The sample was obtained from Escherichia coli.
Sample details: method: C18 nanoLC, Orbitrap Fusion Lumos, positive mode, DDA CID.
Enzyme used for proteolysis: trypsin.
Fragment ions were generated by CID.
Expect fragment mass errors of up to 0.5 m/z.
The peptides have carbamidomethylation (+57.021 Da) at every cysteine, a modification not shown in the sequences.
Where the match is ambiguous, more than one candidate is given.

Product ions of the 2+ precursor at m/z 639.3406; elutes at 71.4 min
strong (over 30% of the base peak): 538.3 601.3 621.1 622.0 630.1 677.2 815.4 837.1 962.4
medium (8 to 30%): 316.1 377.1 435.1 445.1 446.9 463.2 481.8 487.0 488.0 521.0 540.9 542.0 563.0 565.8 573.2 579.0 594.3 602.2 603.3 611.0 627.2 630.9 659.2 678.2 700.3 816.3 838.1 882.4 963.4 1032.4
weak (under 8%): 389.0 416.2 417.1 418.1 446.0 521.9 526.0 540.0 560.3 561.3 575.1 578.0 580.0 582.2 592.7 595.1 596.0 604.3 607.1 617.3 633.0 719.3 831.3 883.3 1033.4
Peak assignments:
y4: 416.2
y6 +NA: 601.3
y7 +V: 700.3
y8 +N(+0.98): 815.4
y9 +F: 962.4
y9²⁺: 481.8
y10²⁺ +L: 538.3
b3 +SDL: 316.1
b4 +F: 463.2
b6 +N(+0.98)V: 677.2
b10: 1032.4
b4-H2O: 445.1
b6-H2O: 659.2
a4: 435.1
p-H2O²⁺: 630.1
y6 isotope: 602.2
b6 isotope: 678.2
y8 isotope: 816.3
y9 isotope: 963.4
b10 isotope: 1033.4
Rank 1: SDLFN(+0.98)VNAGIVK
Probability: 99%
Elemental formula: C57H92N14O19; Monoisotopic mass: 1276.6663 Da; Precursor error: +0.3 ppm; Matched intensity: 53%; Source protein: Malate dehydrogenase (mdh, P61891); Residues: 88-99; Species: Escherichia coli; Observed mass: 1276.667 Da; Stretches of unproven order: S1-D2, N7-A8, G9-I10, V11-K12